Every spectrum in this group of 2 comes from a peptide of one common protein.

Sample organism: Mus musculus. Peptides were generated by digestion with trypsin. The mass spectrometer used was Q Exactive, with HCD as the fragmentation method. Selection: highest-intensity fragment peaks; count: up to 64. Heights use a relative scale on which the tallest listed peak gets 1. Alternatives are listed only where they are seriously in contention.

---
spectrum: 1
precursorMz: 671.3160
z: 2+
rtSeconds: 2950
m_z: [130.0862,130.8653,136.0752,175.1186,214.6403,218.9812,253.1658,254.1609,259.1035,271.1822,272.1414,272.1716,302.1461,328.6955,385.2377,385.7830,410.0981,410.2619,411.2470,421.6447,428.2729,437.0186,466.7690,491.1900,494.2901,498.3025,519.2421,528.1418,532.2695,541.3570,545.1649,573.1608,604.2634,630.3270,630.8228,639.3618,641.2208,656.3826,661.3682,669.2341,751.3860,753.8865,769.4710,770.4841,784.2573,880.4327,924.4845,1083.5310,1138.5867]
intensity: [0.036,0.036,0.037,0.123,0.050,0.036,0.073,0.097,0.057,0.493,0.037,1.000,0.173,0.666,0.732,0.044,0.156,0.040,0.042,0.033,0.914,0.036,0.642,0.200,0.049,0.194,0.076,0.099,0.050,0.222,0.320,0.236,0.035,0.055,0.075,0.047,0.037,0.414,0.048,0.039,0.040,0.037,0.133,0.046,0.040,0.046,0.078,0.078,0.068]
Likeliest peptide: SGNC[Trioxidation]YLDIRPR (90%)
Annotated peaks: 175.1186 -> y1, 272.1716 -> y2, 428.2729 -> y3, 541.3570 -> y4, 656.3826 -> y5, 328.6955 -> y5^2, 769.4710 -> y6, 385.2377 -> y6^2, 466.7690 -> y7^2, 1083.5310 -> y8, 259.1035 -> b3, 410.0981 -> b4, 573.1608 -> b5, 254.1609 -> y2-H2O, 410.2619 -> y3-H2O, 411.2470 -> y3-NH3, 639.3618 -> y5-NH3, 545.1649 -> a5, 498.3025 -> int LDIR, 136.0752 -> imm Y

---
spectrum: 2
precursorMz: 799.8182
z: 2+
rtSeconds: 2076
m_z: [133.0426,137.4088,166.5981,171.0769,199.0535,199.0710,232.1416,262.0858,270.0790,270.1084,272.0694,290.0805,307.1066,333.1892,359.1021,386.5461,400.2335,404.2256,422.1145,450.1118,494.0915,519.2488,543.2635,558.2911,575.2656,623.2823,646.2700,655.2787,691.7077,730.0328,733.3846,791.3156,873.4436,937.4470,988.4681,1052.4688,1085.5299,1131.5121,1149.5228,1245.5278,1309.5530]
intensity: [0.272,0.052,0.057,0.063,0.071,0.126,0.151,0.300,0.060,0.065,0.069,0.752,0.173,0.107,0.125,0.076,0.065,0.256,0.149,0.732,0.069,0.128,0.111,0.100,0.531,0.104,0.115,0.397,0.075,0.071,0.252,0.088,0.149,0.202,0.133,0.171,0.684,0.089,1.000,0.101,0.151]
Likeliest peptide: C[Carbamidomethyl]EC[Carbamidomethyl]PN[Deamidated]GM[Oxidation]TLDATGR (99%)
Annotated peaks: 232.1416 -> y2, 333.1892 -> y3, 404.2256 -> y4, 519.2488 -> y5, 733.3846 -> y7, 937.4470 -> y9, 1052.4688 -> y10, 1149.5228 -> y11, 575.2656 -> y11^2, 1309.5530 -> y12, 655.2787 -> y12^2, 290.0805 -> b2, 450.1118 -> b3, 873.4436 -> y9-CH4SO, 988.4681 -> y10-CH4SO, 1085.5299 -> y11-CH4SO, 1131.5121 -> y11-H2O, 543.2635 -> y11-CH4SO^2, 623.2823 -> y12-CH4SO^2, 646.2700 -> y12-H2O^2, 272.0694 -> b2-H2O, 133.0426 -> a1, 262.0858 -> a2, 422.1145 -> a3, 270.1084 -> int PN[Deamidated]G

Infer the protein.
Fibrillin-1 (Fbn1, Q61554).